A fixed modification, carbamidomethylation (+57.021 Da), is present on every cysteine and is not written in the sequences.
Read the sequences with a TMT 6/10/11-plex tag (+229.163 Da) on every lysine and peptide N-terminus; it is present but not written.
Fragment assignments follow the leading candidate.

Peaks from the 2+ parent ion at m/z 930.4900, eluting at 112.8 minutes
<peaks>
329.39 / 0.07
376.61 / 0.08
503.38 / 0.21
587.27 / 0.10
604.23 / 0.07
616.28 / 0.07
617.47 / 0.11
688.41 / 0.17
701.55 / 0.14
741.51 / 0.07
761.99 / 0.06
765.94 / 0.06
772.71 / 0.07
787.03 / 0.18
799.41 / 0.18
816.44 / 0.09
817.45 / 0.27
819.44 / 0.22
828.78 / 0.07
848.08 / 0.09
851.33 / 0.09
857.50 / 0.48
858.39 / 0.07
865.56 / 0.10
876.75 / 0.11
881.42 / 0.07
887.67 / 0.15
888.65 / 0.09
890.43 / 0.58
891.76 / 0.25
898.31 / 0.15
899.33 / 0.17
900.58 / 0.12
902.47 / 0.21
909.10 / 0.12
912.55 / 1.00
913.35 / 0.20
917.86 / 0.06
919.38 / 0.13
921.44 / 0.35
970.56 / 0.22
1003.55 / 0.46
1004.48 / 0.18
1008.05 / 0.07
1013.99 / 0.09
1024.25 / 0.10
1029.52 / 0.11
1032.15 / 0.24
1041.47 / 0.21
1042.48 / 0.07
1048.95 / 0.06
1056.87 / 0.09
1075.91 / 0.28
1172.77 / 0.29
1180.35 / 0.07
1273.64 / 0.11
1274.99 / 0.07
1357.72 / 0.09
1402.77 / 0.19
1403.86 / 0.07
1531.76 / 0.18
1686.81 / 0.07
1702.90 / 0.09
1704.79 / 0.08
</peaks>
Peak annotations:
* 503.38 = y5
* 857.50 = y8
* 970.56 = y9
* 1041.47 = y10
* 1172.77 = y11
* 1273.64 = y12
* 1402.77 = y13
* 1531.76 = y14
* 329.39 = b1
* 587.27 = b3
* 688.41 = b4
* 819.44 = b5
* 890.43 = b6
* 1003.55 = b7
* 1357.72 = b10
* 921.44 = p-H2O^2+
* 858.39 = y8 M+1
* 1004.48 = b7 M+1
* 1042.48 = y10 M+1
* 1403.86 = y13 M+1
Ranked matches:
1. VEETMALPQEGSLAR (prob. 99%)
Molecular formula: C76[13C]4H135N20[15N]O27S
Theoretical neutral mass: 1858.9662 Da
Error: -0.4 ppm
Explained intensity: 42%
Bond coverage: 8 of 14
Source protein: Dynamin-binding protein (DNMBP, Q6XZF7)
Protein positions: 305-319
Observed mass: 1858.965 Da

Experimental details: Sample organism: Homo sapiens. For digestion, trypsin was used. Instrument used: Orbitrap Fusion. Fragmentation used: CID. MS2 resolution: low (0.5 m/z tolerance).